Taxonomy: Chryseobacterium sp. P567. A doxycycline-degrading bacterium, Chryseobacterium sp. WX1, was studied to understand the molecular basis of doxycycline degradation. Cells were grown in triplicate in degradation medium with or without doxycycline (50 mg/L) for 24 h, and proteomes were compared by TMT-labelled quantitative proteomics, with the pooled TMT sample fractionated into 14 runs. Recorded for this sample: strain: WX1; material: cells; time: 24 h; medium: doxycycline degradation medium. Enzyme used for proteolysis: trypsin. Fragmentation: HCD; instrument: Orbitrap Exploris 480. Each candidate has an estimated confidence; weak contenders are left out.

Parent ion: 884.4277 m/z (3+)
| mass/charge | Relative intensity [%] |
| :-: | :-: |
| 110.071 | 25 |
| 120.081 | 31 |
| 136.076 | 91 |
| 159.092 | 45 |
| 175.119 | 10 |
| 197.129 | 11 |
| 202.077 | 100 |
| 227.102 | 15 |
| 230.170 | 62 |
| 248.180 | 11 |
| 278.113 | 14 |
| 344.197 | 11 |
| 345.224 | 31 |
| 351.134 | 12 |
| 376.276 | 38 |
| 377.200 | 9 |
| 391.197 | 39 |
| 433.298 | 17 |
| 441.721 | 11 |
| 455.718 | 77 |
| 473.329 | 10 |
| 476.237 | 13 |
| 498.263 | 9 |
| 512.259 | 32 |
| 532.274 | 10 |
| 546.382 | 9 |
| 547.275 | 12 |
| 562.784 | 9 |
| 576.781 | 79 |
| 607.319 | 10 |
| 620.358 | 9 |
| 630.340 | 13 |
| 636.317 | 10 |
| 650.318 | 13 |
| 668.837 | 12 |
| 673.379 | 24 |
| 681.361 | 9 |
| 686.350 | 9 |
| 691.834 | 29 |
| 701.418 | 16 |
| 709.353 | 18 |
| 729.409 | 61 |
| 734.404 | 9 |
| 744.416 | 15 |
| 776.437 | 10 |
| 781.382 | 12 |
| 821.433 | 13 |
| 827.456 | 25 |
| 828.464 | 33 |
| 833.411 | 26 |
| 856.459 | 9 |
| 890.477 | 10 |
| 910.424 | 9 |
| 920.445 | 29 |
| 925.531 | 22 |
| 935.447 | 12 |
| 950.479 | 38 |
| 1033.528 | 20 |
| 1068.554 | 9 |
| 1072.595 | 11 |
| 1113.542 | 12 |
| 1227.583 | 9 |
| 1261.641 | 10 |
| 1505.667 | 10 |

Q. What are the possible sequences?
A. (tmt)-YNLGGSEYNYDLLSPEFN(deam)GLR, probability 98%

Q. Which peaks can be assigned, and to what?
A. 120.081 (Imm-F); 136.076 (Imm-Y); 175.119 (y1+); 230.170 (whole tag); 345.224 (y3+); 607.319 (y5+); 620.358 (b3+); 734.404 (b5+); 821.433 (b6+); 833.411 (y7+); 920.445 (y8+); 950.479 (b7+); 1033.528 (y9+); 1113.542 (b8+); 1227.583 (b9+); 1261.641 (y11+); 1505.667 (b11+)

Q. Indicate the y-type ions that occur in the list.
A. y1, y3, y5, y7, y8, y9 and y11.

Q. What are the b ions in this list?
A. b3, b5, b6, b7, b8, b9 and b11.